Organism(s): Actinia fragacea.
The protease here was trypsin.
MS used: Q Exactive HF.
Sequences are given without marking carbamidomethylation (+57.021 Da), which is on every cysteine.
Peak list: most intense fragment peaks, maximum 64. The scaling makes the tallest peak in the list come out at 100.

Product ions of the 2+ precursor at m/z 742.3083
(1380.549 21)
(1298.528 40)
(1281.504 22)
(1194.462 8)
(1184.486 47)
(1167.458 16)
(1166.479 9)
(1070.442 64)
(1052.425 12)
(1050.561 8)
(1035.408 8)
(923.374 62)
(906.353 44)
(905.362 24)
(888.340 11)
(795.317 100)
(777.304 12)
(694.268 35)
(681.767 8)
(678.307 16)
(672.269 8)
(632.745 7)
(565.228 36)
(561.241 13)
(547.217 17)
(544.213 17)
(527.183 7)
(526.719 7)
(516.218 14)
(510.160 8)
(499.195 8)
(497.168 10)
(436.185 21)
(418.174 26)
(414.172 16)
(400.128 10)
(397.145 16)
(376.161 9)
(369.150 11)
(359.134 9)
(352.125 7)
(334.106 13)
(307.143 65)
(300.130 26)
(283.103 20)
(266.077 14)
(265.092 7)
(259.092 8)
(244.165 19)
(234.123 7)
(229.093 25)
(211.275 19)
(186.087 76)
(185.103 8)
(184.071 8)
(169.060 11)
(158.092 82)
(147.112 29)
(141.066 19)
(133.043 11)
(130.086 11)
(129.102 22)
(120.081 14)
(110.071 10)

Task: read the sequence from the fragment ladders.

Precursor record: m/z 742.3083 | charge 2+ | neutral mass 1482.602 Da.

With water plus a proton (19.018) as the starting point, the y ladder from the C-terminus reads:
y1 147.112: +128.094 = K
y2 307.143: +160.031 = C(+57.02)
y3 436.185: +129.042 = E
y4 565.228: +129.043 = E
y5 694.268: +129.040 = E
y6 795.317: +101.049 = T
y7 923.374: +128.057 = Q
y8 1070.442: +147.068 = F
y9 1184.486: +114.044 = N
y10 1298.528: +114.042 = N
From the final y ion to the whole peptide (MH+): 185.08 = perhaps A + N, or G + Q (order unknown)

b series, reading in from the N-terminus, initial value a proton (1.007):
b2 186.087: +185.080 = perhaps A + N, or G + Q (order unknown)
b3 300.130: +114.043 = N
b4 414.172: +114.042 = N
b5 561.241: +147.069 = F

The steps fix (185.080 Da)NNFQTEEECK, where a mass stands for residues that they leave open.

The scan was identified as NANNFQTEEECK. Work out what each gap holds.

185.080: NA, 185.080 by calculation
Peptide mass: 1482.605 Da (calculated).

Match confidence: 99%
Ions assigned: imm F at 120.081 | y1-H2O at 129.102 | y1-NH3 at 130.086 | imm C(cam) at 133.043 | y1 at 147.112 | a2 at 158.092 | b2-NH3 at 169.060 | b2 at 186.087 | int. NN at 229.093 | int. EE at 259.092 | b3-NH3 at 283.103 | b3 at 300.130 | y2 at 307.143 | int. NNF at 376.161 | b4-NH3 at 397.145 | b4 at 414.172 | y3-H2O at 418.174 | y3 at 436.185 | y8-H2O^2 at 526.719 | b5-NH3 at 544.213 | y4-H2O at 547.217 | b5 at 561.241 | y4 at 565.228 | b6-NH3 at 672.269 | y5 at 694.268 | y6-H2O at 777.304 | y6 at 795.317 | y7-H2O at 905.362 | y7-NH3 at 906.353 | y7 at 923.374 | y8-H2O at 1052.425 | y8 at 1070.442 | y9-H2O at 1166.479 | y9-NH3 at 1167.458 | y9 at 1184.486 | y10-NH3 at 1281.504 | y10 at 1298.528